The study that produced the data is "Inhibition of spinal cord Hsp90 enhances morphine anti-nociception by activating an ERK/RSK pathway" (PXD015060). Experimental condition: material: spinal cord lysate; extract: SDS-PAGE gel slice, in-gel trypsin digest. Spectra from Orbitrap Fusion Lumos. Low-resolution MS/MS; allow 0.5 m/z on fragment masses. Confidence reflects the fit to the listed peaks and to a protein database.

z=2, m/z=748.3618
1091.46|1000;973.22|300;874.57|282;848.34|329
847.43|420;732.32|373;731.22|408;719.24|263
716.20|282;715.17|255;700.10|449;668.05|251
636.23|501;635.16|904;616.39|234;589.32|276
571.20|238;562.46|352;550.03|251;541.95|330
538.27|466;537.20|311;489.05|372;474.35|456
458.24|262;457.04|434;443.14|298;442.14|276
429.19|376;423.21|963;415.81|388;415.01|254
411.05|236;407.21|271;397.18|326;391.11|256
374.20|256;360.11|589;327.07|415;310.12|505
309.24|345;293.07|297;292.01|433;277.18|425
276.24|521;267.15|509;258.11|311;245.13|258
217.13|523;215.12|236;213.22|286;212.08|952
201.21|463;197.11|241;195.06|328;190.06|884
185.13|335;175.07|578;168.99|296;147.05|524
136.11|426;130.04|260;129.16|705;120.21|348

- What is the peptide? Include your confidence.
  LLFAGFFT(+79.97)KDEK
Confidence: 99%

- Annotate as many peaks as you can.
  - y1-H2O, 129.16
- y1, 147.05
- y2, 276.24
- y6, 847.43
- F immonium, 120.21
- b3, 374.20
- y3, 391.11

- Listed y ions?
  y1, y2, y3 and y6.

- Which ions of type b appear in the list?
  b3.